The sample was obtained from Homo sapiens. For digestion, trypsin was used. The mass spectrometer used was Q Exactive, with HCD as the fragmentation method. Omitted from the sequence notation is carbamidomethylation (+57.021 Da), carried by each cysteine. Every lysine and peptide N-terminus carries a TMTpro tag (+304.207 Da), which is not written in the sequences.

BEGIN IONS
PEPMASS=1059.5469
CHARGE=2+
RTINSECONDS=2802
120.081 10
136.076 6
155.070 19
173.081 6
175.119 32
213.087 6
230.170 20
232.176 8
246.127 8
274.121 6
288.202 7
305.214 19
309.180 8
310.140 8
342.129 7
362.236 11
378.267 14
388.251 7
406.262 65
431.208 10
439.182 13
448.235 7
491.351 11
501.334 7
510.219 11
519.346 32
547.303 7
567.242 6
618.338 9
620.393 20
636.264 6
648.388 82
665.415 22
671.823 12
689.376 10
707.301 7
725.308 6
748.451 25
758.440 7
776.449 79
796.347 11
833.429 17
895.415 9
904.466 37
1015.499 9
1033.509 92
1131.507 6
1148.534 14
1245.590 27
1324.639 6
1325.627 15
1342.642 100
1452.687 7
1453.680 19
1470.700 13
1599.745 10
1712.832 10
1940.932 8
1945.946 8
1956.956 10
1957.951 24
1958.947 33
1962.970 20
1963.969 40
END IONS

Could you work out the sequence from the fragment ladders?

The precursor, m/z 1059.5469 with charge state 2+, has neutral mass 2117.079 Da.

y ions, from the C-terminus, starting at water plus a proton (19.018):
y1 175.119: +156.101 = R
y2 288.202: +113.083 = L/I
y3 448.235: +160.033 = C(+57.02)
y4 547.303: +99.068 = V
y5 618.338: +71.035 = A
y6 689.376: +71.038 = A
y8 833.429: +144.053 = a gap consistent with G + S
y9 904.466: +71.037 = A
y10 1033.509: +129.043 = E
y11 1148.534: +115.025 = D
y12 1245.590: +97.056 = P
y13 1342.642: +97.052 = P
y14 1470.700: +128.058 = Q
y15 1599.745: +129.045 = E
y16 1712.832: +113.087 = L/I
From the final y ion to the full peptide (MH+): 405.25 = T with the terminal +304.21

Beginning at a proton (1.007), read the b ions from the N-terminus:
b1 406.262: +405.255 = T with the terminal +304.21
b2 519.346: +113.084 = L/I
b3 648.388: +129.042 = E
b4 776.449: +128.061 = Q

From these steps alone: TLEQPPDEA[gap 144.053]AAVCLR. L is written for L/I.

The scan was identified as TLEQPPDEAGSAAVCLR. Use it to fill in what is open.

GS accounts for the 144.053 gap (calc. 144.053).
Peptide mass: 2117.075 Da (calculated).

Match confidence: high
Marked peaks: {"y1": 175.119, "int PD": 213.087, "int CL-28": 246.127, "int CL": 274.121, "y2": 288.202, "tag ion": 305.214, "int PPD": 310.140, "int PDE": 342.129, "a1": 378.267, "b1": 406.262, "y3-17": 431.208, "int PPDE": 439.182, "y3": 448.235, "a2": 491.351, "b2-18": 501.334, "int PPDEA": 510.219, "b2": 519.346, "y4": 547.303, "int PPDEAG": 567.242, "y5": 618.338, "a3": 620.393, "b3": 648.388, "y13^2": 671.823, "y6": 689.376, "a4": 748.451, "b4-18": 758.440, "b4": 776.449, "y8": 833.429, "y9": 904.466, "y10-18": 1015.499, "y10": 1033.509, "y11-17": 1131.507, "y11": 1148.534, "y12": 1245.590, "y13-18": 1324.639, "y13-17": 1325.627, "y13": 1342.642, "y14-18": 1452.687, "y14-17": 1453.680, "y14": 1470.700, "y15": 1599.745, "y16": 1712.832}